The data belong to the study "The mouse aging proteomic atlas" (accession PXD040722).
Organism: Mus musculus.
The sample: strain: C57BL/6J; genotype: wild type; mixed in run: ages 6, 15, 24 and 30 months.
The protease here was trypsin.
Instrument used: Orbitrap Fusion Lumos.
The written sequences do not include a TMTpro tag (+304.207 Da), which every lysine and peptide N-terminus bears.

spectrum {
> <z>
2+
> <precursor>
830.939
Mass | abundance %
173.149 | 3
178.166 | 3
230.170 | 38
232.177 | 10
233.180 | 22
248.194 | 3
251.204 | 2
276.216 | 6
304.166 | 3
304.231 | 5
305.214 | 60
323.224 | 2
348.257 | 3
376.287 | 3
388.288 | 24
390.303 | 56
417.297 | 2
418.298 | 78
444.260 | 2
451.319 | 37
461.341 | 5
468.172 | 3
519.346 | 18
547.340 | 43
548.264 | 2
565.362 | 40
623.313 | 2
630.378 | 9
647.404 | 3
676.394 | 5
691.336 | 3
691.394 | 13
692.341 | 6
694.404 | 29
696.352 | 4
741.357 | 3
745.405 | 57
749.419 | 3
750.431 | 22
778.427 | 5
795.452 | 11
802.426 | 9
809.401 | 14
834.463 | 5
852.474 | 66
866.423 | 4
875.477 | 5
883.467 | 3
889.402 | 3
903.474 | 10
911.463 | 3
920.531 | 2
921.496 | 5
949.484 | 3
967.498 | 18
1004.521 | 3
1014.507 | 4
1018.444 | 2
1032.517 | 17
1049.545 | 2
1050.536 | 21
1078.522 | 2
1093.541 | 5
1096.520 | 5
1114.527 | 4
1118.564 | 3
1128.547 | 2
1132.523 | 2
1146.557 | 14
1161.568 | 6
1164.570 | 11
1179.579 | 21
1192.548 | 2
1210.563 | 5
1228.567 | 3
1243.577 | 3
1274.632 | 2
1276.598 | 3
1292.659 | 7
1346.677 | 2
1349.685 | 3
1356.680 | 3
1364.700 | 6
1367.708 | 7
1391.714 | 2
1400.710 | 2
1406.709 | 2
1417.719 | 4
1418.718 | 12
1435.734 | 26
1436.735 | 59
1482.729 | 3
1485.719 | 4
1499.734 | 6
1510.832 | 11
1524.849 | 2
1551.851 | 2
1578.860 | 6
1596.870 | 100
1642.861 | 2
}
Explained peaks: {"y1": 451.319, "y2": 565.362, "y3": 694.404, "y4": 795.452, "y5": 852.474, "y6": 967.498, "y7": 1114.527, "y8": 1243.577, "b1": 418.298, "b2": 547.340, "b4": 809.401, "b5": 866.423, "b7": 1096.520, "b8": 1210.563, "y3-H2O": 676.394, "y4-NH3": 778.427, "y5-H2O": 834.463, "y6-H2O": 949.484, "y7-CH4SO": 1050.536, "y8-CH4SO": 1179.579, "b3-CH4SO": 630.378, "b4-CH4SO": 745.405, "b5-CH4SO": 802.426, "b6-CH4SO": 903.474, "b7-CH4SO": 1032.517, "b8-CH4SO": 1146.557, "b8-H2O": 1192.548, "a1": 390.303, "a2": 519.346, "tag ion": 305.214}
Putative peptide: IEM[+15.9949]DGTENK - 99%
PTMs: oxidation on M3
Formula: C57[13C]14H119N13[15N]4O25S
Bond coverage: 8 of 8
Measured neutral mass: 1659.863 Da
Specificity: one end was not made by the enzyme
Order taken from the database: none